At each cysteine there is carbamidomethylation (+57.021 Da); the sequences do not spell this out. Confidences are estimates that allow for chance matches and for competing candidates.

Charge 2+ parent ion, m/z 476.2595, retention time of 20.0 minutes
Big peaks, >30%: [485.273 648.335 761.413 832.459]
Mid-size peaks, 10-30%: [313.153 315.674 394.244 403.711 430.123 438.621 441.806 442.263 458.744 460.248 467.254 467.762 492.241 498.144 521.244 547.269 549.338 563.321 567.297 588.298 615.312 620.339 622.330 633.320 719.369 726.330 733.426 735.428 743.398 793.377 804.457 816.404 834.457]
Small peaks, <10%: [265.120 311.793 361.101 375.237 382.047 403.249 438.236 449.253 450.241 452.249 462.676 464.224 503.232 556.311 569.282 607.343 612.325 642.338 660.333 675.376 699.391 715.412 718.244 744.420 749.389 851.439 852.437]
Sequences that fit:
#1 KGPTTYLAT [probable, 90%]
Modified residues: none
Matched intensity: 37%
Cleavages seen: 4 of 8
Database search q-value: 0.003
Order not fixed by the main ion series: K1-T5
Assigned peaks:
ion	m/z
y4	467.254
b5	485.273
b6	648.335
b7	761.413
b8	832.459
b7-H2O	743.398
a6	620.339
a7	733.426

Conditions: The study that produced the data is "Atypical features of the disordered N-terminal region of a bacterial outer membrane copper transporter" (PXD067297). Species: Caulobacter vibrioides NA1000. Sample conditions: strain: NA1000; medium: PYE. Digestion was done with trypsin. For these measurements the instrument was timsTOF Pro.